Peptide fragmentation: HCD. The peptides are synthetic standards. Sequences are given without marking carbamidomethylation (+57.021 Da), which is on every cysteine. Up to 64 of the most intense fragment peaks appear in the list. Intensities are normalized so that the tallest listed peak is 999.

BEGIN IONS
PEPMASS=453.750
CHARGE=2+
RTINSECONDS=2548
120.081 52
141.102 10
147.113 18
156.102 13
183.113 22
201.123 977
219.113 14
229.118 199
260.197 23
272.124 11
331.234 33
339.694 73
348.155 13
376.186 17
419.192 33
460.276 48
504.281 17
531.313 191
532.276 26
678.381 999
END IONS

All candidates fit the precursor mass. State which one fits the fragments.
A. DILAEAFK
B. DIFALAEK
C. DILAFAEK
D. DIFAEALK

D (DIFAEALK). Matches among the b and y ions: 4 for A, 7 for B, 4 for C and 9 for D.

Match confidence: almost certain
Matched peaks: {"678.381": "y6", "201.123": "a2", "229.118": "b2", "531.313": "y5", "339.694": "y6^2+", "120.081": "F immonium", "460.276": "y4", "419.192": "internal FAEA", "331.234": "y3", "260.197": "y2", "147.113": "y1", "376.186": "b3", "219.113": "internal FA", "348.155": "internal FAE", "272.124": "internal AEA"}